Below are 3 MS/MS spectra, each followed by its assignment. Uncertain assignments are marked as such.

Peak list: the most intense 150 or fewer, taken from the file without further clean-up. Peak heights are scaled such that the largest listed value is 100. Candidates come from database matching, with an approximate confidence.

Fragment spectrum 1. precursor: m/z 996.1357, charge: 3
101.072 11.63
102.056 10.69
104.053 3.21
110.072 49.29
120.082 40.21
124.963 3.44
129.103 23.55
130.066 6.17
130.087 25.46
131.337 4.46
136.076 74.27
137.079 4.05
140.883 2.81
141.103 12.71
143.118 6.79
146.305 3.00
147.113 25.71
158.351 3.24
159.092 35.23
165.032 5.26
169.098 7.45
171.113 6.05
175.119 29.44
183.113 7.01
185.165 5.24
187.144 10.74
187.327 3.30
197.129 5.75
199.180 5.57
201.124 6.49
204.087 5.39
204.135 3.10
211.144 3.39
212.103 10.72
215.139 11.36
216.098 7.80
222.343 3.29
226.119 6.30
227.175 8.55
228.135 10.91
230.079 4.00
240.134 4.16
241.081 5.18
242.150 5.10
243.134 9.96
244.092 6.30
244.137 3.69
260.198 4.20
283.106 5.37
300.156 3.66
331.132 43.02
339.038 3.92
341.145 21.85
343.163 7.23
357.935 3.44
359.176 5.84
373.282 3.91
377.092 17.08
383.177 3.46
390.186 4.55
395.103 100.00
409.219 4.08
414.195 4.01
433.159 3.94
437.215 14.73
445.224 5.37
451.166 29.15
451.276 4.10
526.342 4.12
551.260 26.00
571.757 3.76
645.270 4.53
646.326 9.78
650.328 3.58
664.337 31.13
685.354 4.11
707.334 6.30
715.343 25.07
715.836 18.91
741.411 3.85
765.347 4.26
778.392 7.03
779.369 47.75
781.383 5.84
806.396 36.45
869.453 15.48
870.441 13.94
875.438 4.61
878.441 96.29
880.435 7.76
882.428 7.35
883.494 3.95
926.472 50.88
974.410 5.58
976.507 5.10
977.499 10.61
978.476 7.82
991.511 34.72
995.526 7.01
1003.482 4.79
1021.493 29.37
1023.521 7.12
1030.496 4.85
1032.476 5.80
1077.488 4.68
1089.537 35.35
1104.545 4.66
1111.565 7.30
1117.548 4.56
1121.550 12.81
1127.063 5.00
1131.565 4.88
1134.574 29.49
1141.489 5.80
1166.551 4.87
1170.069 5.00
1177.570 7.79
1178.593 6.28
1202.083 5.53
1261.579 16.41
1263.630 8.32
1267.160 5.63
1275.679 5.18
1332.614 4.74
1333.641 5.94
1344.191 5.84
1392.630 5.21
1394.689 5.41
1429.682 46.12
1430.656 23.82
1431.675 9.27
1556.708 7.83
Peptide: HFFQFVTNLEEYPAGDYGPSSFYIR selected as M+2 (prob. 99%)
Share of listed intensity explained: 34% | Cleavages seen: 12 of 24 | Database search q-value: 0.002
Identified fragments: 175.119 = y1, 869.453 = y7, 926.472 = y8, 1089.537 = y9, 1261.579 = y11, 1332.614 = y12, 1429.682 = y13, 715.343 = y13^2, 707.334 = b5, 806.396 = b6, 1021.493 = b8, 1134.574 = b9, 1263.630 = b10, 414.195 = b3-18, 445.224 = b7-18^2, 1003.482 = b8-18, 1117.548 = b9-17, 226.119 = internal-PAG, 244.092 = internal-AGD, 341.145 = internal-PAGD, 101.072 = immonium Q, 102.056 = immonium E, 110.072 = immonium H, 120.082 = immonium F, 136.076 = immonium Y, 137.079 = immonium Y+i

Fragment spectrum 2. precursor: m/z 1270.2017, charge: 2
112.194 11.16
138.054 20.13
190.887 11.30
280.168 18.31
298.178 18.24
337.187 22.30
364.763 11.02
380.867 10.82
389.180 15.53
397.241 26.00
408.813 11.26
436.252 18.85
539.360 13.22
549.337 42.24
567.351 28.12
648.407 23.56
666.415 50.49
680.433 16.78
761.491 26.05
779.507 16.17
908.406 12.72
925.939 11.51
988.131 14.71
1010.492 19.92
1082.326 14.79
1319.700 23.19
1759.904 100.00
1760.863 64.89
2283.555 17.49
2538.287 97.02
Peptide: LIGPSIVVPEDVPIVAGAEIQYMK selected as M+1 (prob. 50%) / LIGPSVIVPEDVPIVAGAEIQYMK selected as M+1 (prob. 10%)
Two adjacent residues could be the other way round.
Identified fragments, assuming the first: 1010.492 = y9, 1319.700 = y12, 1759.904 = y16, 680.433 = b7, 779.507 = b8, 761.491 = b8-18, 280.168 = internal-PSI-18, 298.178 = internal-PSI, 397.241 = internal-PSIV

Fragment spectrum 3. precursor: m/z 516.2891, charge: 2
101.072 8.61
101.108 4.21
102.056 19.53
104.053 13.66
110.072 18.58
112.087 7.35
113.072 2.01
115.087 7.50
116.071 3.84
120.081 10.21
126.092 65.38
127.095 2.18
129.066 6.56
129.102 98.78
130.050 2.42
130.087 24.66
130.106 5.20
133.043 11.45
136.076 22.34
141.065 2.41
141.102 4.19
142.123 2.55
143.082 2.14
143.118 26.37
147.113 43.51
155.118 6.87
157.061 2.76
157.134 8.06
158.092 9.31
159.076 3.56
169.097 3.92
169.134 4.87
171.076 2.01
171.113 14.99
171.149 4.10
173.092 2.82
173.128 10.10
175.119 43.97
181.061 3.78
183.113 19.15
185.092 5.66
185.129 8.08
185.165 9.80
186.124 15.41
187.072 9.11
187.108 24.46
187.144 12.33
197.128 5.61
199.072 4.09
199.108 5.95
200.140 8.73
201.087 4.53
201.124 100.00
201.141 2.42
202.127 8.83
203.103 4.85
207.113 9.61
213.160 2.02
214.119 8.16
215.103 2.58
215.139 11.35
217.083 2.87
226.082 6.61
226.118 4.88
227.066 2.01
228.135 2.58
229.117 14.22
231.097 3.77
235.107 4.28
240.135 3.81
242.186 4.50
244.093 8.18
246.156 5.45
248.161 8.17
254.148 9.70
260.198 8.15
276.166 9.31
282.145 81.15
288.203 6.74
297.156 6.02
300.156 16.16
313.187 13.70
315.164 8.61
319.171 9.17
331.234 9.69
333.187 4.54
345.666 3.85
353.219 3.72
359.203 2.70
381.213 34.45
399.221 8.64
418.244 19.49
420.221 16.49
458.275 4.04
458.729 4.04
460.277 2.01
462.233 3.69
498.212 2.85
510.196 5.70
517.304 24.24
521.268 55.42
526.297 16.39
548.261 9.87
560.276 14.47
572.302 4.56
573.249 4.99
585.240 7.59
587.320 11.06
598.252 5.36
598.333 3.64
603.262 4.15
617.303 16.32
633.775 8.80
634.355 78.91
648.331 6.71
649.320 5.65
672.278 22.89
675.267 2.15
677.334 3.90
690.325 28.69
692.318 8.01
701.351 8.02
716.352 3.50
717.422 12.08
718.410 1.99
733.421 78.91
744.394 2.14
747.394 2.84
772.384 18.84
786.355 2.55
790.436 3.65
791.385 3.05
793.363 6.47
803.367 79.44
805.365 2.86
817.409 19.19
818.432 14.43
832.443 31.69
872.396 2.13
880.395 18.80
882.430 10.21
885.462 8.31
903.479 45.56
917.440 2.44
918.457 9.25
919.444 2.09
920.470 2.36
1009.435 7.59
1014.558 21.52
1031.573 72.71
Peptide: KADSGLEALK (prob. 90%)
Share of listed intensity explained: 23% | Cleavages seen: 7 of 9 | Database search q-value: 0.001
Identified fragments: 147.113 = y1, 260.198 = y2, 331.234 = y3, 460.277 = y4, 717.422 = y7, 832.443 = y8, 903.479 = y9, 200.140 = b2, 315.164 = b3, 572.302 = b6, 701.351 = b7, 772.384 = b8, 885.462 = b9, 129.102 = y1-18, 130.087 = y1-17, 242.186 = y2-18, 183.113 = b2-17, 297.156 = b3-18, 101.108 = a1, 744.394 = a8, 1031.573 = parent, 102.056 = immonium E, 130.106 = y1-18+i, 201.141 = b2+i

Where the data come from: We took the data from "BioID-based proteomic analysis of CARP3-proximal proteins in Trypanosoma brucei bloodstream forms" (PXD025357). Sampled organism(s): Trypanosoma brucei. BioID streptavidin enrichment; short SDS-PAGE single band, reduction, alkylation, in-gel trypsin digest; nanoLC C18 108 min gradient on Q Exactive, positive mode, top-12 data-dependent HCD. The peptides result from digestion with trypsin. Run on Q Exactive. Fragment peaks have been charge-reduced to 1+ wherever their charge could be determined.